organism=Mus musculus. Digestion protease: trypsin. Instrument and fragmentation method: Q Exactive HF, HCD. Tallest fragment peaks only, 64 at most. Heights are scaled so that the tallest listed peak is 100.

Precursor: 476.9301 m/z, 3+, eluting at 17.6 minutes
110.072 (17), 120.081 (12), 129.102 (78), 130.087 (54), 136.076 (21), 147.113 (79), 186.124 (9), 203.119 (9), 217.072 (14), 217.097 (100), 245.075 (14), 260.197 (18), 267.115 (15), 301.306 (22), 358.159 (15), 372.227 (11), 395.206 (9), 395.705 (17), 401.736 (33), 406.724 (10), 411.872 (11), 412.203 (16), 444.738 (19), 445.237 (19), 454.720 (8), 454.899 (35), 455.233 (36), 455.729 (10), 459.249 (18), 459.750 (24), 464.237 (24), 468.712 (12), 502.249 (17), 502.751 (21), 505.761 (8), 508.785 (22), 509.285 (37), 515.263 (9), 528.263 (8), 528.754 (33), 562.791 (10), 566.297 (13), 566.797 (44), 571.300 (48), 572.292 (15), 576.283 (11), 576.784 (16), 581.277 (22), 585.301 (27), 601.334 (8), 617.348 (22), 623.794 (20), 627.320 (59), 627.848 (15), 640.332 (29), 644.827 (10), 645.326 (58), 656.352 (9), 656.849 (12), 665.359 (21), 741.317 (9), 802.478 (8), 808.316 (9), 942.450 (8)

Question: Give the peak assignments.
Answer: 129.102 is y1-H2O | 130.087 is y1-NH3 | 147.113 is y1 | 260.197 is y2 | 358.159 is internal DEI | 401.736 is y7 2+ | 406.724 is b7 2+ | 455.233 is b8-H2O 2+ | 455.729 is b8-NH3 2+ | 459.249 is y8 2+ | 464.237 is b8 2+ | 528.754 is b9 2+ | 576.283 is b10-H2O 2+ | 576.784 is b10-NH3 2+ | 585.301 is b10 2+ | 601.334 is y10 2+ | 617.348 is y5 | 627.320 is b5 | 656.352 is y11-H2O 2+ | 656.849 is y11-NH3 2+ | 665.359 is y11 2+ | 802.478 is y7

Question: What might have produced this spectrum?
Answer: VQRQDGKDEIIK (0.99)